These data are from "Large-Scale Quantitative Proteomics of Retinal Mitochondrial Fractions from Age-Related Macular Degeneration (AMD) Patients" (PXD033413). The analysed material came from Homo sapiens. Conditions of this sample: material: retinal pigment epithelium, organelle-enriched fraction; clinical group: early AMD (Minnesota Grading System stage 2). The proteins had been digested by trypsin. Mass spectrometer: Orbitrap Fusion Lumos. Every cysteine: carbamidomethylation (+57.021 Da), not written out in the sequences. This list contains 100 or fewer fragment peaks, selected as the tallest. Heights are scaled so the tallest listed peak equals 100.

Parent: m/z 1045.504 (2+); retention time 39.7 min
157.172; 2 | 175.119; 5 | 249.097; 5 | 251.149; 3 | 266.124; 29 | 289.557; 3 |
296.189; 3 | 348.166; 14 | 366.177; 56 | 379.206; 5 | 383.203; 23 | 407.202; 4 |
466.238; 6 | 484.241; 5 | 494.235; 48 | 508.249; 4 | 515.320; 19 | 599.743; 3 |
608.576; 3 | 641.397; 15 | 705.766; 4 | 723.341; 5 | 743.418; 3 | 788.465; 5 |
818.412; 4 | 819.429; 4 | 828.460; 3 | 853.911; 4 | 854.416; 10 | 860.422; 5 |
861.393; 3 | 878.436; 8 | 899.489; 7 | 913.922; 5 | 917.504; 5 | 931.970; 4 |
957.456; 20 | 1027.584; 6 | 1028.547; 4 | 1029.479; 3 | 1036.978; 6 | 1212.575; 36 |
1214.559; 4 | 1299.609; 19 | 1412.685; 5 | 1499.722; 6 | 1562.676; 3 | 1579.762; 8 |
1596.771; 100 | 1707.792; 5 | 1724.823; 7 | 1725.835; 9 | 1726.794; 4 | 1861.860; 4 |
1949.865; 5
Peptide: DLHQPSLSPASPHSQGFER
ID confidence: almost certain
Matched intensity: 72%; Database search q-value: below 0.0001; Taxon: Homo sapiens; Precursor neutral mass: 2088.993 Da
Ion assignments: 175.119 -> y1, 251.149 -> int LH, 266.124 -> int HQ, 348.166 -> b3-H2O, 366.177 -> b3, 379.206 -> int LHQ, 466.238 -> a4, 494.235 -> b4, 508.249 -> y4, 723.341 -> y6, 853.911 -> y16-H2O++, 854.416 -> y16-NH3++, 860.422 -> b8-H2O, 878.436 -> b8, 957.456 -> y8, 1036.978 -> parent-NH3++, 1212.575 -> y11, 1299.609 -> y12, 1412.685 -> y13, 1499.722 -> y14, 1579.762 -> y15-NH3, 1596.771 -> y15, 1707.792 -> y16-NH3, 1724.823 -> y16, 1725.835 -> y16 isotope